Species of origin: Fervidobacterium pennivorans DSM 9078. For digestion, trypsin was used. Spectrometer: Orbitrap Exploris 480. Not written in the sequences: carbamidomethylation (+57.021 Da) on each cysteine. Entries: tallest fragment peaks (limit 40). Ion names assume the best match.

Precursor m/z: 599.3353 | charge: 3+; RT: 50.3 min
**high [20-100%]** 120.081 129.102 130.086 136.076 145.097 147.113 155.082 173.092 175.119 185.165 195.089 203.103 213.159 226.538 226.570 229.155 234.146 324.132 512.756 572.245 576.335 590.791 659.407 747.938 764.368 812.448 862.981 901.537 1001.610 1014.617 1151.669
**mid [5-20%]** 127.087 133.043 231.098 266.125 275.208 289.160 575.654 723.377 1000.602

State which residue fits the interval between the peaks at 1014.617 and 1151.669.
The step is 137.052; histidine (H) has residue mass 137.059 and matches it.

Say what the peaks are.
147.113,y1 +K
234.146,y2 +S
659.407,y6
901.537,y8 +EI
1014.617,y9 +L
1151.669,y10 +H
576.335,y10^2
747.938,y13^2 +TNK
812.448,y14^2 +E
862.981,y15^2 +T
575.654,y15^3
173.092,b2 +AT
512.756,b9^2
129.102,y1-H2O
130.086,y1-NH3
155.082,b2-H2O
764.368,b7-H2O
145.097,a2
203.103,internal TE-CO
231.098,internal TE

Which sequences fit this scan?
ATETNKHLEILQALSK - 0.99